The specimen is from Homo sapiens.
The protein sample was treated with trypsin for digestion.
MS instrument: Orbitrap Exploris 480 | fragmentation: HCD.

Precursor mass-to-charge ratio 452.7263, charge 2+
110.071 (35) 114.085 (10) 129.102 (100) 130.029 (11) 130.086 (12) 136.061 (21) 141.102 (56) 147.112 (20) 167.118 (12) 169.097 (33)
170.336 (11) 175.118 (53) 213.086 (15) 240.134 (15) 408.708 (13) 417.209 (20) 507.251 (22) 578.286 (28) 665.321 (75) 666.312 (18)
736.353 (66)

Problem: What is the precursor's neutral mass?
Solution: 903.438 Da, where the mass equals 2 times (m/z − 1.00728).

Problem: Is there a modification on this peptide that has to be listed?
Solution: No, there is none to report.

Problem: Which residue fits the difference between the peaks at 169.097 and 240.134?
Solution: A gap of 71.037 fits alanine (A), residue mass 71.037.

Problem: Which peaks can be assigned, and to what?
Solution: y1 (175.118), y5 (507.251), y6 (578.286), y7 (665.321), y8 (736.353), y9 2+ (417.209), b2 (169.097), b3 (240.134), a2 (141.102)

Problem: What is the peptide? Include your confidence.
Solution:
1) APASATSGSR - secure